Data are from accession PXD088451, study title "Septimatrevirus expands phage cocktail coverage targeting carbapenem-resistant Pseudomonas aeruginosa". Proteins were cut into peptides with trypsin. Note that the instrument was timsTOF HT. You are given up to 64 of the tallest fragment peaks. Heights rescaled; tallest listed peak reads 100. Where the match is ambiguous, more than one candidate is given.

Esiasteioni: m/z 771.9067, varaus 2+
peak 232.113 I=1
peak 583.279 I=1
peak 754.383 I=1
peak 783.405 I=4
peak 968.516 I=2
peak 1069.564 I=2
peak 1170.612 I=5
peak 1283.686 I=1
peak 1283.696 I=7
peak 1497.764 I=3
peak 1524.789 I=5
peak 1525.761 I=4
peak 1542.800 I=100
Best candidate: C(+57.02)VLTTK(+57.02)TVSSSFR
Probability: 0.90
Other candidates: none close
PTMs: carbamidomethylation on C1 and carbamidomethylation on K6 | Molecular formula: C65H111N19O22S | Monoisotopic mass: 1541.7872 Da | Error: +7.6 ppm | Backbone bonds with an ion: 6 of 12 | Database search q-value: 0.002 | Stretches of unproven order: C1-V2, T7-V8, S9-R13
Identified fragments: 232.113 (a2) | 583.279 (y5) | 783.405 (y7) | 968.516 (y8) | 1069.564 (y9) | 1170.612 (y10) | 1283.696 (y11) | 1542.800 (precursor)